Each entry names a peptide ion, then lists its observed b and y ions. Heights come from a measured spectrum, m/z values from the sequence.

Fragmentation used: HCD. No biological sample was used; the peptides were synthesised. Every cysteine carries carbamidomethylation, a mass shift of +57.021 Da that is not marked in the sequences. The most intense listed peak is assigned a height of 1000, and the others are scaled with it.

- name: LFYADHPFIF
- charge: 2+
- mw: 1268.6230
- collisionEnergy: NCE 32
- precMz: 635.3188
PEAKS
1) 166.086|1000 [y1]
2) 261.160|470 [b2]
3) 523.292|270 [y4]
4) 747.346|150 [b6]
5) 775.377|120 [y6]
6) 844.399|390 [b7]
7) 846.414|150 [y7]
8) 991.467|340 [b8]
9) 1009.478|830 [y8]
10) 1104.551|150 [b9]
11) 1156.546|220 [y9]

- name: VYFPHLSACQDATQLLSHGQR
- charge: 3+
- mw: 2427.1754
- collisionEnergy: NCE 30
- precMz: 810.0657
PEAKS
1) 175.119|124 [y1]
2) 249.133|62 [y4++]
3) 263.139|814 [b2]
4) 292.649|62 [y5++]
5) 303.178|31 [y2]
6) 349.191|72 [y6++]
7) 360.199|320 [y3]
8) 405.733|72 [y7++]
9) 410.207|134 [b3]
10) 469.762|31 [y8++]
11) 497.258|278 [y4]
12) 520.286|103 [y9++]
13) 555.804|103 [y10++]
14) 584.290|660 [y5]
15) 613.318|72 [y11++]
16) 644.319|82 [b5]
17) 659.798|124 [b11++]
18) 677.347|21 [y12++]
19) 695.316|31 [b12++]
20) 697.374|660 [y6]
21) 745.840|82 [b13++]
22) 757.403|165 [b6]
23) 792.881|124 [y14++]
24) 836.397|505 [y15++]
25) 844.435|31 [b7]
26) 866.412|31 [b15++]
27) 892.939|402 [y16++]
28) 915.472|31 [b8]
29) 938.517|299 [y8]
30) 961.469|289 [y17++]
31) 966.470|21 [b17++]
32) 1009.995|1000 [y18++]
33) 1039.564|258 [y9]
34) 1063.510|31 [b19++]
35) 1075.503|93 [b9]
36) 1083.529|144 [y19++]
37) 1110.601|124 [y10]
38) 1225.628|82 [y11]
39) 1318.589|62 [b11]
40) 1389.626|72 [b12]

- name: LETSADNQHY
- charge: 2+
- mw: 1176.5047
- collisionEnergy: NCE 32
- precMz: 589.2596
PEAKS
1) 243.134|680 [b2]
2) 319.140|400 [y2]
3) 344.182|90 [b3]
4) 447.199|30 [y3]
5) 561.242|160 [y4]
6) 676.269|280 [y5]
7) 747.306|350 [y6]
8) 834.338|450 [y7]
9) 935.385|1000 [y8]
10) 1064.428|150 [y9]

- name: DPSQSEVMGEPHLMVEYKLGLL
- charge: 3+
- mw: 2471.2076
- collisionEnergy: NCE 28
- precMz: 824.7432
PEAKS
1) 132.102|86 [y1]
2) 213.087|362 [b2]
3) 245.186|155 [y2]
4) 300.119|345 [b3]
5) 415.292|69 [y4]
6) 428.178|414 [b4]
7) 515.210|138 [b5]
8) 543.386|86 [y5]
9) 644.252|155 [b6]
10) 647.772|103 [b12++]
11) 658.376|86 [y11++]
12) 704.314|86 [b13++]
13) 706.450|155 [y6]
14) 706.902|655 [y12++]
15) 743.321|276 [b7]
16) 771.423|121 [y13++]
17) 799.934|586 [y14++]
18) 835.492|172 [y7]
19) 865.454|828 [y15++]
20) 874.361|86 [b8]
21) 914.989|552 [y16++]
22) 979.510|379 [y17++]
23) 1023.026|1000 [y18++]
24) 1060.425|155 [b10]
25) 1065.601|241 [y9]
26) 1087.055|276 [y19++]
27) 1130.571|224 [y20++]
28) 1178.685|86 [y10]
29) 1412.797|103 [y12]

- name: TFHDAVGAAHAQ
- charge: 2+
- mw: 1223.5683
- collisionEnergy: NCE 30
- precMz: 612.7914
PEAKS
1) 147.076|250 [y1]
2) 218.114|140 [y2]
3) 249.123|50 [b2]
4) 355.172|180 [y3]
5) 386.182|270 [b3]
6) 426.210|70 [y4]
7) 488.733|1000 [y10++]
8) 497.247|40 [y5]
9) 501.209|140 [b4]
10) 504.238|300 [b10++]
11) 539.757|160 [b11++]
12) 554.268|270 [y6]
13) 562.268|80 [y11++]
14) 572.246|120 [b5]
15) 653.337|130 [y7]
16) 671.315|110 [b6]
17) 724.374|230 [y8]
18) 728.336|50 [b7]
19) 799.373|60 [b8]
20) 839.401|360 [y9]
21) 870.410|210 [b9]
22) 976.460|100 [y10]
23) 1007.469|40 [b10]

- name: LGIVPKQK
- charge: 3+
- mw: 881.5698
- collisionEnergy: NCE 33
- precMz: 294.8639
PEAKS
1) 147.113|90 [y1]
2) 171.113|480 [b2]
3) 250.663|160 [y4++]
4) 275.171|420 [y2]
5) 284.197|10 [b3]
6) 300.197|30 [y5++]
7) 385.250|50 [y7++]
8) 403.266|260 [y3]
9) 500.319|1000 [y4]
10) 599.388|200 [y5]

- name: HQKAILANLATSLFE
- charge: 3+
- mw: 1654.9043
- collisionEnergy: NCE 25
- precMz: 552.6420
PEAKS
1) 148.060|897 [y1]
2) 266.125|21 [b2]
3) 295.129|1000 [y2]
4) 408.213|21 [y3]
5) 465.257|10 [b4]
6) 495.298|62 [b9++]
7) 530.817|134 [b10++]
8) 578.341|72 [b5]
9) 581.341|155 [b11++]
10) 624.857|598 [b12++]
11) 681.399|608 [b13++]
12) 691.425|41 [b6]
13) 754.933|258 [b14++]
14) 762.462|21 [b7]
15) 876.505|21 [b8]
16) 989.589|10 [b9]
17) 1060.626|21 [b10]
18) 1248.706|10 [b12]

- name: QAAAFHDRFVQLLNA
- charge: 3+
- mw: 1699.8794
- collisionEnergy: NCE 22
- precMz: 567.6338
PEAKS
1) 200.103|30 [b2]
2) 204.098|490 [y2]
3) 317.182|60 [y3]
4) 430.266|20 [y4]
5) 558.325|30 [y5]
6) 572.288|70 [b10++]
7) 636.318|330 [b11++]
8) 692.860|1000 [b12++]
9) 749.402|640 [b13++]
10) 751.399|60 [y13++]
11) 786.918|10 [y14++]
12) 806.423|200 [b14++]
13) 1143.569|10 [b10]

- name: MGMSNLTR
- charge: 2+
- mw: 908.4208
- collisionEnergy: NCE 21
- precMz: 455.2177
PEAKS
1) 175.119|90 [y1]
2) 189.069|340 [b2]
3) 276.167|160 [y2]
4) 320.110|110 [b3]
5) 361.187|150 [y6++]
6) 389.251|90 [y3]
7) 389.697|30 [y7++]
8) 407.142|20 [b4]
9) 503.294|190 [y4]
10) 590.326|580 [y5]
11) 634.269|30 [b6]
12) 721.366|340 [y6]
13) 778.388|1000 [y7]

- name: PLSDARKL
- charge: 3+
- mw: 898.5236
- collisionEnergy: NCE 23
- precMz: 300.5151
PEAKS
1) 132.102|60 [y1]
2) 211.144|180 [b2]
3) 244.171|1000 [y4++]
4) 298.176|60 [b3]
5) 301.685|50 [y5++]
6) 320.674|40 [b6++]
7) 345.201|560 [y6++]
8) 384.722|30 [b7++]
9) 401.743|420 [y7++]
10) 413.203|300 [b4]
11) 416.298|40 [y3]
12) 487.335|180 [y4]
13) 602.362|240 [y5]
14) 689.394|530 [y6]

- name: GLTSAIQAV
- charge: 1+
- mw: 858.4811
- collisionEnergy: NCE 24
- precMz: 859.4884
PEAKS
1) 118.086|10 [y1]
2) 272.160|50 [b3]
3) 317.182|280 [y3]
4) 359.193|20 [b4]
5) 430.230|480 [b5]
6) 543.314|900 [b6]
7) 588.335|60 [y6]
8) 671.372|560 [b7]
9) 689.383|80 [y7]
10) 742.409|1000 [b8]

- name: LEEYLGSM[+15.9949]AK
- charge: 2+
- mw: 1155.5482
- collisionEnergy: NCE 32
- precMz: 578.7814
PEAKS
1) 147.113|30 [y1]
2) 218.150|60 [y2]
3) 243.134|1000 [b2]
4) 311.665|40 [y6++]
5) 365.185|80 [y3]
6) 372.177|350 [b3]
7) 393.197|10 [y7++]
8) 452.217|130 [y4]
9) 509.239|920 [y5]
10) 535.240|80 [b4]
11) 622.323|550 [y6]
12) 785.386|400 [y7]
13) 914.429|610 [y8]
14) 1043.471|150 [y9]

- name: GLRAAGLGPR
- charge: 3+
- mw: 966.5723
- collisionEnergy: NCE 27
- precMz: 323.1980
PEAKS
1) 136.589|60 [y2++]
2) 165.100|60 [y3++]
3) 171.113|30 [b2]
4) 175.119|180 [y1]
5) 272.172|210 [y2]
6) 327.214|90 [b3]
7) 329.193|1000 [y3]
8) 398.251|60 [b4]
9) 399.241|120 [y8++]
10) 442.277|110 [y4]
11) 455.783|10 [y9++]
12) 469.288|110 [b5]
13) 499.299|210 [y5]
14) 526.310|770 [b6]
15) 570.336|10 [y6]
16) 639.394|30 [b7]

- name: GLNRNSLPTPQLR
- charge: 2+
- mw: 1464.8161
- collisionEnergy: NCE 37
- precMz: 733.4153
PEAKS
1) 171.113|80 [b2]
2) 175.119|520 [y1]
3) 285.156|20 [b3]
4) 288.203|70 [y2]
5) 441.257|130 [b4]
6) 513.314|200 [y4]
7) 555.300|30 [b5]
8) 591.341|20 [y10++]
9) 642.332|90 [b6]
10) 711.415|1000 [y6]
11) 755.416|300 [b7]
12) 824.499|160 [y7]
13) 911.531|210 [y8]
14) 953.516|290 [b9]
15) 1025.574|220 [y9]
16) 1178.628|90 [b11]
17) 1291.712|20 [b12]